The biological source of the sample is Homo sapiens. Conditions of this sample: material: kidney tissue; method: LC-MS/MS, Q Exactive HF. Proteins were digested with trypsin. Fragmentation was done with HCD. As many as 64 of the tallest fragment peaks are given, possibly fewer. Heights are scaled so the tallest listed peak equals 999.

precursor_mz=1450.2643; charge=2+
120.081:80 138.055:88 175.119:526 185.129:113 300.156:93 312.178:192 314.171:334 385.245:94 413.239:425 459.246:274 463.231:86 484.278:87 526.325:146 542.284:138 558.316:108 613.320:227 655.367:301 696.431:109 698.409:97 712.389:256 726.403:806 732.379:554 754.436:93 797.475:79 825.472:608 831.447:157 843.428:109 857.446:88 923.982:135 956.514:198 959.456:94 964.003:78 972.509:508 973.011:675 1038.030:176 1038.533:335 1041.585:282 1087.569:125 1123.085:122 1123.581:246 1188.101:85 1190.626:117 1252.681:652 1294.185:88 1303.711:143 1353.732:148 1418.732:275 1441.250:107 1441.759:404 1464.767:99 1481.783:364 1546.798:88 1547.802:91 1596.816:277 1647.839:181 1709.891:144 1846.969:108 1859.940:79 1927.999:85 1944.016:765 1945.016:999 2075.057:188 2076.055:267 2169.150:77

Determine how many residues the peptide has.
26 residues in total.

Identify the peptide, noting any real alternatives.
LAEVLEAVMPHLDQTPNPLVSSVFHR
Probability: 99%

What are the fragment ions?
1945.02 [y17 isotope]; 726.40 [b7]; 1944.02 [y17]; 973.01 [y17++ isotope]; 1252.68 [y11]; 825.47 [b8]; 732.38 [y6]; 175.12 [y1]; 972.51 [y17++]; 413.24 [b4]; 1441.76 [prec-NH3++]; 1481.78 [y13]; 1038.53 [y18++ isotope]; 314.17 [b3]; 655.37 [b6]; 1041.59 [y9]; 1596.82 [y14]; 1418.73 [b13]; 459.25 [y3]; 2076.06 [y18 isotope]; 1123.58 [y20++ isotope]; 956.51 [b9]; 312.18 [y2]; 2075.06 [y18]; 1647.84 [b15]; 1038.03 [y18++]; 831.45 [y7]; 1353.73 [y12]; 526.33 [b5]; 1709.89 [y15]; 1303.71 [b12]; 923.98 [y16++]; 1087.57 [y19++]; 1123.09 [y20++]; 1190.63 [b11]; 185.13 [b2]; 558.32 [y4]; 1846.97 [y16]; 1441.25 [prec-H2O++]; 1464.77 [y13-NH3]; 698.41 [a7]; 385.25 [a4]; 300.16 [AEV internal]; 1547.80 [b14 isotope]; 1546.80 [b14]; 484.28 [PLVSS internal]; 463.23 [PHLD internal]; 120.08 [imm F]; 797.48 [a8]; 964.00 [y17-NH3++]

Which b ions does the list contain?
b2, b3, b4, b5, b6, b7, b8, b9, b11, b12, b13, b14 and b15.